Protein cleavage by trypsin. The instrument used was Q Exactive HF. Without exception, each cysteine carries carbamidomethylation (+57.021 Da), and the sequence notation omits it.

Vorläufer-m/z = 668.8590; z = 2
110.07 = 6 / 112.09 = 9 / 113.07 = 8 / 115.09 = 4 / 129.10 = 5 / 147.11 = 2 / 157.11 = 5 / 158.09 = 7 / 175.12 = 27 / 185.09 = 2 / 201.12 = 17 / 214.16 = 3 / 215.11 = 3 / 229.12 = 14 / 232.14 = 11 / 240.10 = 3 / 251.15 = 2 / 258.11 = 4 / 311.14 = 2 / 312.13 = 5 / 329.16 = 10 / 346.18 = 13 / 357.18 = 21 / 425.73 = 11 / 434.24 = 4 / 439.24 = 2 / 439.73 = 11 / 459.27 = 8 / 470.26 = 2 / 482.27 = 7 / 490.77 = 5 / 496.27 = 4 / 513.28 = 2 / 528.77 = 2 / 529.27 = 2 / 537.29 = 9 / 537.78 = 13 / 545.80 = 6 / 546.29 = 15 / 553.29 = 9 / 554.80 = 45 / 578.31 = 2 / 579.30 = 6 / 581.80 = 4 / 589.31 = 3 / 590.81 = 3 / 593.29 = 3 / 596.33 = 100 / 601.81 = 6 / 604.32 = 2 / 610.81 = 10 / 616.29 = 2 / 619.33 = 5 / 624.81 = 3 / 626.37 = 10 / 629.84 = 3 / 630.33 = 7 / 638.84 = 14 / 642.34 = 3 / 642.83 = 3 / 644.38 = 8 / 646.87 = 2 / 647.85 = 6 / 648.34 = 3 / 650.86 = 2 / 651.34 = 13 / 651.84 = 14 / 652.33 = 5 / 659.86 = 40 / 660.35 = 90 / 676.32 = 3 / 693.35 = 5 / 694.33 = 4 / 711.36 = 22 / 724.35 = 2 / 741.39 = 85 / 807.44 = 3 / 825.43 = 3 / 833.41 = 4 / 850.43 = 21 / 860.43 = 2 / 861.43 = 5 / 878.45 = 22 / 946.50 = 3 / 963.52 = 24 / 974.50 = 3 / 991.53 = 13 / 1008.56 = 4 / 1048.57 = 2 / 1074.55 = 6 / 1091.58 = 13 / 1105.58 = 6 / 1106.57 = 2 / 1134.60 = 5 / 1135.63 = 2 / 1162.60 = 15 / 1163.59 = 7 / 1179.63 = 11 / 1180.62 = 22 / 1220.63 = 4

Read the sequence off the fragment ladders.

Precursor: m/z 668.8590; charge: 2+; neutral mass: 1335.703 Da.

From a start of water plus a proton (19.018), the y ions read from the C-terminal end:
y1 175.12: +156.10 = R
y2 232.14: +57.02 = G
y3 346.18: +114.04 = N
y4 459.27: +113.09 = L/I
y5 596.33: +137.06 = H
y6 711.36: +115.03 = D
Remaining mass between the last y ion and MH+: 625.35 = a gap (residues unknown)

The b series is read from the N-terminus and starts from a proton (1.007):
b2 229.12: +228.11 = possibly D + L/I, or E + V, or M + P
b3 357.18: +128.06 = Q
b4 470.26: +113.08 = L/I
b5 626.37: +156.11 = R
b6 741.39: +115.02 = D
b7 878.45: +137.06 = H
b8 991.53: +113.08 = L/I
b9 1105.58: +114.05 = N
b10 1162.60: +57.02 = G
Last b ion to MH+ minus water: 156.10 = R

From these steps alone: [gap 228.11]QLRDHLNGR. Leu and Ile weigh the same, so both are written L.

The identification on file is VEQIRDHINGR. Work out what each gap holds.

- VE: calculated 228.111, observed 228.11
Total: 1335.701 Da calculated, 1335.703 Da from the precursor.

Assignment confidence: near certain, 99%
Fragment ions: 110.07 -> H immonium, 112.09 -> R-NH3 immonium, 157.11 -> y1-H2O, 158.09 -> y1-NH3, 175.12 -> y1, 201.12 -> a2, 215.11 -> y2-NH3, 229.12 -> b2, 232.14 -> y2, 240.10 -> int(EQ-H2O), 251.15 -> int(HI), 258.11 -> int(EQ), 329.16 -> y3-NH3, 346.18 -> y3, 357.18 -> b3, 434.24 -> y7²⁺, 439.73 -> b7²⁺, 459.27 -> y4, 470.26 -> b4, 490.77 -> y8²⁺, 545.80 -> y9-H2O²⁺, 546.29 -> y9-NH3²⁺, 553.29 -> b9²⁺, 554.80 -> y9²⁺, 579.30 -> y5-NH3, 581.80 -> b10²⁺, 596.33 -> y5, 610.81 -> y10-NH3²⁺, 619.33 -> y10²⁺, 626.37 -> b5, 659.86 -> prec-H2O²⁺, 660.35 -> prec-NH3²⁺, 693.35 -> y6-H2O, 694.33 -> y6-NH3, 711.36 -> y6, 741.39 -> b6, 850.43 -> y7-NH3, 860.43 -> b7-H2O, 861.43 -> b7-NH3, 878.45 -> b7, 963.52 -> y8-NH3, 991.53 -> b8, 1091.58 -> y9-NH3, 1105.58 -> b9, 1134.60 -> a10, 1162.60 -> b10, 1220.63 -> y10-NH3